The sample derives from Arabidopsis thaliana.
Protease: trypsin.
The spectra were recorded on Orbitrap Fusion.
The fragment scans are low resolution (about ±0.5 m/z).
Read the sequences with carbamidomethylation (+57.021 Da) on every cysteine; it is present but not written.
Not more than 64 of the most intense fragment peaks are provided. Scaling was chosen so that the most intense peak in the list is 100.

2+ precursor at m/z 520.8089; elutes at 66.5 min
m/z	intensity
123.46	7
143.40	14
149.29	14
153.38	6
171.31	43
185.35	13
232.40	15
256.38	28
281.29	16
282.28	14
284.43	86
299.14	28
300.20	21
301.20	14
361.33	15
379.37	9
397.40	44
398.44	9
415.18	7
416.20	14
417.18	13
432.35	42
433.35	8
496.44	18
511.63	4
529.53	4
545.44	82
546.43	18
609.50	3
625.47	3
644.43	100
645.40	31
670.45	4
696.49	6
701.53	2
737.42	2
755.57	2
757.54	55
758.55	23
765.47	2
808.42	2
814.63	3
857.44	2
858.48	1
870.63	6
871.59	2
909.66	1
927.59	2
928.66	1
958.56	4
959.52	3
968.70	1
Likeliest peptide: (ac)-AGIIVLAEGR [highly likely]
Modified residues: acetylation on the N-terminus
Molecular formula: C46H81N13O14
Precursor mass error: +0.6 ppm
Observed mass: 1039.603 Da
Residues the ladder does not order: A1-G2, G9-R10
Marked peaks:
644.43 y6
284.43 b3
545.44 y5
757.54 y7
397.40 b4
171.31 b2
432.35 y4
645.40 y6 13C
256.38 a3
758.55 y7 13C
496.44 b5
546.43 y5 13C
232.40 y2
361.33 y3
398.44 b4 13C
379.37 b4-H2O
433.35 y4 13C
153.38 b2-H2O
870.63 y8
609.50 b6
871.59 y8 13C
909.66 y9-H2O